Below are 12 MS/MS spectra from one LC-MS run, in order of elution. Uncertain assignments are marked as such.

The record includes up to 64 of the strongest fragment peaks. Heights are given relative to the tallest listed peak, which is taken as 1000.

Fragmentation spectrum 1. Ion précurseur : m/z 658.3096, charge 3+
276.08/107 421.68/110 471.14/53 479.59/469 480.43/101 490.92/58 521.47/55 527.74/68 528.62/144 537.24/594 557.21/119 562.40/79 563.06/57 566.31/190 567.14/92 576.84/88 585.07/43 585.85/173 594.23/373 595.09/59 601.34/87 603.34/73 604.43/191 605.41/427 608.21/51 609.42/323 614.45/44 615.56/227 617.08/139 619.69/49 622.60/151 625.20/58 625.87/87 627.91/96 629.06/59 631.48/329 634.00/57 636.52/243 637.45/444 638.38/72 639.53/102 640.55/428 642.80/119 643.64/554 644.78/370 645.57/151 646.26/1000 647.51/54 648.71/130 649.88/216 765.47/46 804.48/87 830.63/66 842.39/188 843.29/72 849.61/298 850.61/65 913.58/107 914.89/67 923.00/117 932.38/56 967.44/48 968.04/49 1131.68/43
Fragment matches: 276.08 y2; 421.68 y8^2+; 521.47 y10^2+; 528.62 b14^3+; 557.21 b9-H2O^2+; 566.31 b9^2+; 642.80 y12^2+; 804.48 b6; 842.39 y8; 843.29 y8 isotope; 849.61 b15^2+; 913.58 y9; 932.38 b7; 1131.68 b9
Proposed peptide: (+57.02)-RVEC(+57.02)SDQKAPPAGEDTR
Posterior probability: 0.50
Next best: RVE(+57.02)C(+57.02)SDQKAPPAGEDTR (0.20)
Positional isomers that this scan does not fully resolve.

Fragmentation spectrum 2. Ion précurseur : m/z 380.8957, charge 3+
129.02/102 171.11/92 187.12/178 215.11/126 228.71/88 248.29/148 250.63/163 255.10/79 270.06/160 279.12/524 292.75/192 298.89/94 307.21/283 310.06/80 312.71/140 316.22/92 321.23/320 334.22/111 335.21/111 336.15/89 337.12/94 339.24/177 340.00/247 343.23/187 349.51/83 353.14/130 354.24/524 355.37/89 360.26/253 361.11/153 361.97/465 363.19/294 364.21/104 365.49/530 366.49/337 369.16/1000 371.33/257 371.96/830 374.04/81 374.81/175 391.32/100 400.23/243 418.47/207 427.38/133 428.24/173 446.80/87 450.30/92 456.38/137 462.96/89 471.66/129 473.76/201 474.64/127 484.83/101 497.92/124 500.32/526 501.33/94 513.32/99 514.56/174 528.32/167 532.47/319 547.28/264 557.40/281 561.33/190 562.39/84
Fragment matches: none
Proposed peptide: unidentified

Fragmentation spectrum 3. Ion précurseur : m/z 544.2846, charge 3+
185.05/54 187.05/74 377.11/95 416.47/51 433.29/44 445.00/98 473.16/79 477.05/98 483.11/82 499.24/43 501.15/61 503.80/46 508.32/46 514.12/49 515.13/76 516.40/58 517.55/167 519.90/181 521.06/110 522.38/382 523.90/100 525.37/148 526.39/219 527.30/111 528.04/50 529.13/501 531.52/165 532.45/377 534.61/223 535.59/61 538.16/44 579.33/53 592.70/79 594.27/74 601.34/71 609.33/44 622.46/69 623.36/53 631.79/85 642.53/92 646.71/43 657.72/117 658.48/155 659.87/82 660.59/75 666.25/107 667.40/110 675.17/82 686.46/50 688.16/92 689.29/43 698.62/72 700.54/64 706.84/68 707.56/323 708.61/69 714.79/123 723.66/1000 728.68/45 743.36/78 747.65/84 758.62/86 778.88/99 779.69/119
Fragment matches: 185.05 b2; 483.11 y13^3+; 522.38 b10^2+; 531.52 y4; 631.79 y11^2+; 658.48 y12-H2O^2+; 667.40 y12^2+; 723.66 y13^2+
Proposed peptide: ALLAGK(+57.02)DSETGENIR
Posterior probability: 0.30
Next best: ALLAGKD(+57.02)SETGENIR (0.10); ALLAGKDSE(+57.02)TGENIR (0.10)
Positional isomers that this scan does not fully resolve.

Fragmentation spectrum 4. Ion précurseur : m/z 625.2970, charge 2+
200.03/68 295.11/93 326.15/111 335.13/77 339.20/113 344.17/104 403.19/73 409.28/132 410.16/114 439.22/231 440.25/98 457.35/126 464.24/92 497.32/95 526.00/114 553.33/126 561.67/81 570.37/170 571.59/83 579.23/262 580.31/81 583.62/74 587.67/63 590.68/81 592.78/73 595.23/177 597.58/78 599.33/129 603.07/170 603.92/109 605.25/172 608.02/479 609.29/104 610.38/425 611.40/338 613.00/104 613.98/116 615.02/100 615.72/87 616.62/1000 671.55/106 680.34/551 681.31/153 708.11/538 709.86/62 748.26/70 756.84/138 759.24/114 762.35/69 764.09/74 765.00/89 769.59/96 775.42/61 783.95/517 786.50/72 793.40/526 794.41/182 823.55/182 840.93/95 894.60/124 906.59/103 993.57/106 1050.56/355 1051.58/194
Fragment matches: 200.03 b2; 326.15 b4-H2O; 335.13 y2; 344.17 b4; 439.22 b5-H2O; 457.35 b5; 464.24 y3; 497.32 y8^2+; 526.00 y9^2+; 570.37 b6; 579.23 y4; 580.31 y4 isotope; 616.62 precursor-H2O^2+; 671.55 b7; 680.34 y5; 681.31 y5 isotope; 775.42 y6-H2O; 786.50 b8; 793.40 y6; 794.41 y6 isotope; 906.59 y7; 993.57 y8; 1050.56 y9; 1051.58 y9 isotope
Proposed peptide: (+57.02)-AAGSLLTDEC(+57.02)R
Posterior probability: 0.65
Next best: none close

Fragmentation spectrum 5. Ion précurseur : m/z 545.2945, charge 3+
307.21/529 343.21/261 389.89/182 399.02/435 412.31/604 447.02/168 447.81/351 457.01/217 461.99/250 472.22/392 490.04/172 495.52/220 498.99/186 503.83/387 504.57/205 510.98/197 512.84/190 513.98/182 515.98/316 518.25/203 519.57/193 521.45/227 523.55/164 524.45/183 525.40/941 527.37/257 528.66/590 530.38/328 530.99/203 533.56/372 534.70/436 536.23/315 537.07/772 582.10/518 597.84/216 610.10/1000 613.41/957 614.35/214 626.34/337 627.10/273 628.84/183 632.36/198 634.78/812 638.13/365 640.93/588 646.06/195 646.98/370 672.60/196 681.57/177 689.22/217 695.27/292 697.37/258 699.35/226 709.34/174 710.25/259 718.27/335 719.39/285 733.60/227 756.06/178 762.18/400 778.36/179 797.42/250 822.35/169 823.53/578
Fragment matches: 343.21 y3; 472.22 y4; 525.40 b10^2+; 582.10 b11^2+; 699.35 y6; 709.34 b7; 718.27 y13^2+; 822.35 b8
Proposed peptide: (+57.02)-AALSHDGILNLEAPR
Posterior probability: 0.50
Next best: AALSH(+57.02)DGILNLEAPR (0.05)
Positional isomers that this scan does not fully resolve.

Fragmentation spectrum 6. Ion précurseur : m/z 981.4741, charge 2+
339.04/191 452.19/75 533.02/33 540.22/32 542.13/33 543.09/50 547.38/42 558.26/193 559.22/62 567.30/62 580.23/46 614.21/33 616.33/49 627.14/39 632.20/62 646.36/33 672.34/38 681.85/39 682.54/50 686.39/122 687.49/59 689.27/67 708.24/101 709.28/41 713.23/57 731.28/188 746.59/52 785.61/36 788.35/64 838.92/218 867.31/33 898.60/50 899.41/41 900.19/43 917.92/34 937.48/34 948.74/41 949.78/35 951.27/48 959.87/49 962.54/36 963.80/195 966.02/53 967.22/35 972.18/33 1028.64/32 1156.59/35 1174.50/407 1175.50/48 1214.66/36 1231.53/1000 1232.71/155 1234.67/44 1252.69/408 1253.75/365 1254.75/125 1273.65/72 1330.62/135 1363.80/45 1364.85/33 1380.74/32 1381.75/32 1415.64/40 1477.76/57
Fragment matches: none
Proposed peptide: unassigned

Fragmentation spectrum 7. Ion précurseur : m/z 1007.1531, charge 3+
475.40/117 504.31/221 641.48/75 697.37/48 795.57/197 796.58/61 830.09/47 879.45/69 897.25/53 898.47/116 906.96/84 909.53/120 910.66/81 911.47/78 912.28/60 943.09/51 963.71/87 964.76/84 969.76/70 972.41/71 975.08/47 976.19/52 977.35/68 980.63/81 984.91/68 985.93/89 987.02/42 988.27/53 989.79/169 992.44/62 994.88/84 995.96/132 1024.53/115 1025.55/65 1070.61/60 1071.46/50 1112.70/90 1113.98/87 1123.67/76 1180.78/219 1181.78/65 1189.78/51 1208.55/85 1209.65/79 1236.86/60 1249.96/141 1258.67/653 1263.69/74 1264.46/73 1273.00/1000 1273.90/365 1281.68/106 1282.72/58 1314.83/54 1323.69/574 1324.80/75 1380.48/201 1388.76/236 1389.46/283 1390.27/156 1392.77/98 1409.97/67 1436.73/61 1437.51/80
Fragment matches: 475.40 b4; 504.31 y4; 795.57 y7; 796.58 y7 isotope; 879.45 b8; 909.53 y8; 910.66 y8 isotope; 963.71 y17^2+; 1024.53 y9; 1025.55 y9 isotope; 1070.61 y19^2+; 1112.70 b20^2+; 1123.67 y10; 1189.78 b22^2+; 1208.55 b11; 1209.65 b11 isotope; 1273.00 y23^2+; 1281.68 y12; 1282.72 y12 isotope; 1380.48 b25^2+; 1388.76 y25^2+; 1436.73 b26^2+
Proposed peptide: NKMTPSGYTLDQC(+57.02)IQTGVDNPGHPFIK as its M+1 isotope
Posterior probability: 0.70
Next best: NKMTPSGYTLDQ(+0.98)C(+57.02)IQTGVDNPGHPFIK (0.10); NKMTPSGYTLDQC(+57.02)IQ(+0.98)TGVDNPGHPFIK (0.05)

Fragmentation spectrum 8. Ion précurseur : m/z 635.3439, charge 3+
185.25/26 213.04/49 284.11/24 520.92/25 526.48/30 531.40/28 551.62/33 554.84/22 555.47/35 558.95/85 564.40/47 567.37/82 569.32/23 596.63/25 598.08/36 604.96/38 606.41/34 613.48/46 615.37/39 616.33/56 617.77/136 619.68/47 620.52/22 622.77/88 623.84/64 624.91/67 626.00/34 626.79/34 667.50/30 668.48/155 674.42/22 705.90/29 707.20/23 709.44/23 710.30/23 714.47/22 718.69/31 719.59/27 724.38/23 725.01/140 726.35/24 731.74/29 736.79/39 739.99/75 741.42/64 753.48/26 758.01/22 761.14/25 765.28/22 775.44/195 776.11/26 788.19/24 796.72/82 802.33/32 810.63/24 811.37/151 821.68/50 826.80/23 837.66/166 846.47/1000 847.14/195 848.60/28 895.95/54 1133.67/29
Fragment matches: 185.25 a2; 213.04 b2; 284.11 b3; 567.37 y8^2+; 569.32 b6; 624.91 y9^2+; 668.48 y10^2+; 725.01 y11^2+; 775.44 y12^2+; 811.37 y13^2+; 837.66 y14-H2O^2+; 846.47 y14^2+; 895.95 y15^2+; 1133.67 y8
Proposed peptide: IVAATLSDPELFK(+57.02)EWK
Posterior probability: 0.30
Next best: IVAATLSDPELFKE(+57.02)WK (0.15); IVAATLSDPE(+57.02)LFKEWK (0.15); IVAATLSDPELFKEWK(+57.02) (0.10)
Positional isomers that this scan does not fully resolve.

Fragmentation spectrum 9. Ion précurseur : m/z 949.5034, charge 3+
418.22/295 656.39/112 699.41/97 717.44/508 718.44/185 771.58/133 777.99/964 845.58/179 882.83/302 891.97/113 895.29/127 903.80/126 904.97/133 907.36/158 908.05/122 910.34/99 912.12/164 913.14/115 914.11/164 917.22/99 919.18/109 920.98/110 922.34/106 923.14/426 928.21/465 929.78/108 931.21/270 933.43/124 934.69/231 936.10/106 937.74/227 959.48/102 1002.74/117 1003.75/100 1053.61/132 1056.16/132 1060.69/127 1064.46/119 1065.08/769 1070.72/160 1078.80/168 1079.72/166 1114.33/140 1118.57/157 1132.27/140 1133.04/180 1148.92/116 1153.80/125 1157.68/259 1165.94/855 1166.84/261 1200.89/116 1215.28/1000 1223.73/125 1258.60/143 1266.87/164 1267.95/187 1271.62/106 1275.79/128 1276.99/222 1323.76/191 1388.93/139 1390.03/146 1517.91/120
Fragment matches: 418.22 y4; 699.41 y7-H2O; 717.44 y7; 718.44 y7 isotope; 777.99 y20^3+; 845.58 y8; 882.83 y23^3+; 959.48 y9; 1114.33 b19^2+; 1165.94 y20^2+; 1200.89 y11; 1215.28 b21^2+; 1223.73 y21^2+; 1271.62 b22^2+; 1275.79 b11; 1323.76 y23^2+; 1388.93 b12; 1390.03 b12 isotope; 1517.91 b13
Proposed peptide: SLLSDPTYRELIEQ(+0.98)LQNKPSDLGTK
Posterior probability: 0.65
Next best: SLLSDPTYRELIEQLQ(+0.98)NKPSDLGTK (0.15)
Positional isomers that this scan does not fully resolve.

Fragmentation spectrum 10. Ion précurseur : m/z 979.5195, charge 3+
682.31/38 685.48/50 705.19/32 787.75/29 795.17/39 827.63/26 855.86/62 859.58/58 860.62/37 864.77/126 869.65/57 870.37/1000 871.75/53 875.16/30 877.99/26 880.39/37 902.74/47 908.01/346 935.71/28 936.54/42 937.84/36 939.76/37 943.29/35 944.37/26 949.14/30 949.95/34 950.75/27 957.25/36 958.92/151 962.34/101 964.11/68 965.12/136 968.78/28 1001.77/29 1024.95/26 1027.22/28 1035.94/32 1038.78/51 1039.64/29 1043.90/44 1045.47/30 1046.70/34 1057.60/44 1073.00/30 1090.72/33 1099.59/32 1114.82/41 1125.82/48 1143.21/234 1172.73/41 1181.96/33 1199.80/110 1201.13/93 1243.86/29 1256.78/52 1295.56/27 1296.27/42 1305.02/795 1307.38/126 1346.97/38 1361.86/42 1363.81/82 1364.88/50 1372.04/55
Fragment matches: 1143.21 b22^2+; 1307.38 y24^2+; 1363.81 y25^2+ or y12
Proposed peptide: LPIPDSQVLTIN(+0.98)PALPVEDAAEDYARK
Posterior probability: 0.15
Next best: LPIPDSQVLTINPALPVEDAAEDYARK as its M+1 isotope (0.10); LPIPDSQ(+0.98)VLTINPALPVEDAAEDYARK (0.05)

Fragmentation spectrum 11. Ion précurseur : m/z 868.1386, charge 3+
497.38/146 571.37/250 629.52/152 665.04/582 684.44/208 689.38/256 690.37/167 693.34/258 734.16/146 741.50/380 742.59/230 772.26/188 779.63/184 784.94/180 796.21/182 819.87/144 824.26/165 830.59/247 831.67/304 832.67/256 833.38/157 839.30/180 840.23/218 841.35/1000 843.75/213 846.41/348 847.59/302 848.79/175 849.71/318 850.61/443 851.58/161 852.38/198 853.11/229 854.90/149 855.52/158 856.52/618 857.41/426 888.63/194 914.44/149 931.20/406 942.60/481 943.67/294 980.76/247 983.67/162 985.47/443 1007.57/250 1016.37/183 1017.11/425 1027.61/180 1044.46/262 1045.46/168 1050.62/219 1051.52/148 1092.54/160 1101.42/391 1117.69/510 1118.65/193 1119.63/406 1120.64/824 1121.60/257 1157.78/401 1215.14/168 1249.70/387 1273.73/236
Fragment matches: 497.38 y4-NH3; 571.37 y5; 684.44 y6; 741.50 y7; 742.59 y7 isotope; 830.59 y16^2+; 888.63 y8; 1101.42 b22^2+; 1117.69 y10; 1118.65 y10 isotope; 1273.73 y12
Proposed peptide: TGVK(+58.01)DLTAVSNNAGVDNFGLGLLLR
Posterior probability: 0.30
Next best: none close

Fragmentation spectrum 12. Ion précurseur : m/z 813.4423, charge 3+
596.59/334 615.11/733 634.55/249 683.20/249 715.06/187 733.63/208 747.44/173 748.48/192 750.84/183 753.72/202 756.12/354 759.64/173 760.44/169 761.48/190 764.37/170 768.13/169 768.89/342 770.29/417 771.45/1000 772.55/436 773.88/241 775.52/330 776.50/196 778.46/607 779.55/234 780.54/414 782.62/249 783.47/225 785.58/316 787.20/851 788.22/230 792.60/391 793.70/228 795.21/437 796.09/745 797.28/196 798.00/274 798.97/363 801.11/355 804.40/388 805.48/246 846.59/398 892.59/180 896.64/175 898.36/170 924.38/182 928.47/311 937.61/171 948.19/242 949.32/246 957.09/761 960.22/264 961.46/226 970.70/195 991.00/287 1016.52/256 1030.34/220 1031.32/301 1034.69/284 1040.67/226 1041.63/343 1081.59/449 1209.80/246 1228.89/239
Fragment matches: 615.11 y12^2+; 775.52 y7; 776.50 y7 isotope; 846.59 y8; 928.47 y17^2+; 957.09 y18^2+; 960.22 b18^2+; 1016.52 y10 or b19^2+; 1228.89 y12
Proposed peptide: YNTFGEALK(+58.01)QPDGIAVVGIFLK
Posterior probability: 0.40
Next best: none close

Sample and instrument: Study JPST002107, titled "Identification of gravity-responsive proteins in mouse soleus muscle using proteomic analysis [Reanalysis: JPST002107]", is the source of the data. The sample analysed here came from Mus musculus. Digested with trypsin. Acquisition details: instrument LTQ Orbitrap Elite, fragmentation CID. Fragment tolerance: 0.5 m/z.